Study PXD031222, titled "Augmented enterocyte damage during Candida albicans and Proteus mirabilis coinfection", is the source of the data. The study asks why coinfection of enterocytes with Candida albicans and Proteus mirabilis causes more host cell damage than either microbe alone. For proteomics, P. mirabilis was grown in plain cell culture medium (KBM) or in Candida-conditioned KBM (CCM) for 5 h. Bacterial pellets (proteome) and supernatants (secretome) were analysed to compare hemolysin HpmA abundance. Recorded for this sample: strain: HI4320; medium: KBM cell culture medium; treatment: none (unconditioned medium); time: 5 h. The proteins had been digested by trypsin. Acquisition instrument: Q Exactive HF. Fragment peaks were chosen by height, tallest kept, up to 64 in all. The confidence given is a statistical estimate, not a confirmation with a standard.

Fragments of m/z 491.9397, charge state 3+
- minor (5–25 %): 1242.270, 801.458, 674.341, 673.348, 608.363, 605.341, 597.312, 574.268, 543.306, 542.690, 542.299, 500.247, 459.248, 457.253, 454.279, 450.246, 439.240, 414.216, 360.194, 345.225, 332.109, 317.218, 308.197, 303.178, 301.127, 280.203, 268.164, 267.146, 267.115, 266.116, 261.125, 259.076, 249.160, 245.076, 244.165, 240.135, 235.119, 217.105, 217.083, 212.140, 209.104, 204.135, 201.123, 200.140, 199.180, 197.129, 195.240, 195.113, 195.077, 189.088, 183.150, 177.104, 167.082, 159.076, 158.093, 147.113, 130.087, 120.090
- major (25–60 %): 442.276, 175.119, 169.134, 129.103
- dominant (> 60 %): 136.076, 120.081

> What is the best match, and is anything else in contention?
PHPPLMPVYPVAR
Chance of being right: 99%

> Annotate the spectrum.
- 136.076: immonium Y
- 158.093: y1-17
- 175.119: y1
- 217.105: b2-18
- 235.119: b2
- 268.164: int(PVA)
- 303.178: y5^2
- 308.197: int(PPL)
- 345.225: y3
- 360.194: int(PVY)
- 439.240: int(PPLM)
- 442.276: y4
- 605.341: y5
- 673.348: b6
- 801.458: y7

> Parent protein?
Stringent starvation protein A (sspA, B4EXM1, Proteus mirabilis), residues 84 to 96.

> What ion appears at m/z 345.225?
It is y3 at m/z 345.225: the last 3 residues (VAR), charge 1+.

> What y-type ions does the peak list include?
y1, y3, y4, y5 and y7.

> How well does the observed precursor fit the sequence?
Compared with the calculated m/z (491.9394), the error amounts to +0.7 ppm.